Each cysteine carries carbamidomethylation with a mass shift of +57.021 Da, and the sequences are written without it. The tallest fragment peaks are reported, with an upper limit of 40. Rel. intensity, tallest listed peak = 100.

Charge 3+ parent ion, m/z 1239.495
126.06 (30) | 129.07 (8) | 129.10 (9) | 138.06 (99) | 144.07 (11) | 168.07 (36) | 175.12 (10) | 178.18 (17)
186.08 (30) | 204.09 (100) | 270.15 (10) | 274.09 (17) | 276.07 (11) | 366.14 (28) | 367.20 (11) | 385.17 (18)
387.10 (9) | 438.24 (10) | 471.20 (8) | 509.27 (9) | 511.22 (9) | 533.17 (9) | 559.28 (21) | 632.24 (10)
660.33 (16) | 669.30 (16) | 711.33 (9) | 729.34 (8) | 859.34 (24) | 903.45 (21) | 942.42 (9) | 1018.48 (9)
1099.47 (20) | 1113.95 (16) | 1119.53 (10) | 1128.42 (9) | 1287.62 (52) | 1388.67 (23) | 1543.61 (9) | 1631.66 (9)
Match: GAECDVPMNQCIDPSCGGHGSCIDGNCVCAAGYK (fairly confident, 90%)
Modifications: only the fixed ones | Bond coverage: 10 of 33 | Measured neutral mass: 3715.463 Da
Matched peaks: y3+ +GYK = 367.20, y4+ +A = 438.24, y5+ +A = 509.27, y6+ +C = 669.30, y10+ = 1099.47, y15+ = 1631.66, y21++ = 1113.95, b2+ +GA = 129.07, b5+ +ECD = 533.17, b6+ +V = 632.24, y1-H2O+ = 129.10
Likely interfering peptide: SATPATDGSATPATDGSVTPATDGSITPATDGSVTPATDR [z=3] - y1+ = 175.12, y5+ = 559.28, y6+ = 660.33, y9+ = 903.45, y10+ = 1018.48, y11+ = 1119.53, y13+ = 1287.62, y14+ = 1388.67

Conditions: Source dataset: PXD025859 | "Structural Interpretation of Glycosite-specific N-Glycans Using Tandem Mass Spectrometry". Sample details: organism: Mus musculus; material: brain; treatment: untreated; extract: MAX glycopeptide enrichment. Proteins were digested with trypsin. Instrument used: Orbitrap Fusion Lumos. Fragmentation used: HCD.